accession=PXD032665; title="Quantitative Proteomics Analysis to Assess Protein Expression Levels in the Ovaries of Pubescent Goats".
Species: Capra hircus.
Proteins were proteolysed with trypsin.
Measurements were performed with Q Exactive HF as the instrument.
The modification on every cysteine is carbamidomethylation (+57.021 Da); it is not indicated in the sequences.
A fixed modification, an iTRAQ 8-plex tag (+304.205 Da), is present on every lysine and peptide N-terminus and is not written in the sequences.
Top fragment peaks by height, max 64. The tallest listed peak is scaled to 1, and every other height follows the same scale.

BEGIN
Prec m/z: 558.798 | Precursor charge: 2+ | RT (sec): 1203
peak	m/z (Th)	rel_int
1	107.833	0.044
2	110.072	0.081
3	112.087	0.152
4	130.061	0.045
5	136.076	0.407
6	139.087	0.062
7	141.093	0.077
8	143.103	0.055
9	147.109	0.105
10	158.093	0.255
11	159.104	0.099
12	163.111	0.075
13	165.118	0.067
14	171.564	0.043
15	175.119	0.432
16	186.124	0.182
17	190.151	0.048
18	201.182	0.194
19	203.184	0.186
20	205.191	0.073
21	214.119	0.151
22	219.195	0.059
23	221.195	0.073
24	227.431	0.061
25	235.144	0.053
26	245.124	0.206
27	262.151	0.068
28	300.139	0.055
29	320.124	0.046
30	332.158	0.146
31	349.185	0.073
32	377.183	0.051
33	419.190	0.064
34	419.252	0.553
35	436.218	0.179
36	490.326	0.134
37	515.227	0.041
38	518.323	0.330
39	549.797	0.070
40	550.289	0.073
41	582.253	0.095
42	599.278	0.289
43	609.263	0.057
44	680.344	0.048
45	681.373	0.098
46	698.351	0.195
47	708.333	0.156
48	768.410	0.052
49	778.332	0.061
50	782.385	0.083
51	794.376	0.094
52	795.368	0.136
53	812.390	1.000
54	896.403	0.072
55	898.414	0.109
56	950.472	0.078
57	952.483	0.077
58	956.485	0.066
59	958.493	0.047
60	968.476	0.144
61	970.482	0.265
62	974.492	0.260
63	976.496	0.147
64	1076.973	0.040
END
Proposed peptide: NVYSSSR - 0.99
Mods: only the fixed ones
Elemental formula: C40[13C]7H77N14[15N]O16
Explained intensity: 44%
Bond coverage: 6 of 6
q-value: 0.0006
Measured neutral mass: 1115.581 Da
Residues the ladder does not order: none
Identified fragments:
mz,ion
112.087,immonium R-NH3
136.076,immonium Y
158.093,y1-NH3
175.119,y1
245.124,y2-NH3
262.151,y2
300.139,y5²⁺
332.158,y3-NH3
349.185,y3
419.190,y4-NH3
419.252,b1
436.218,y4
490.326,a2
518.323,b2
549.797,prec-H2O²⁺
550.289,prec-NH3²⁺
582.253,y5-NH3
599.278,y5
680.344,y6-H2O
698.351,y6
768.410,b4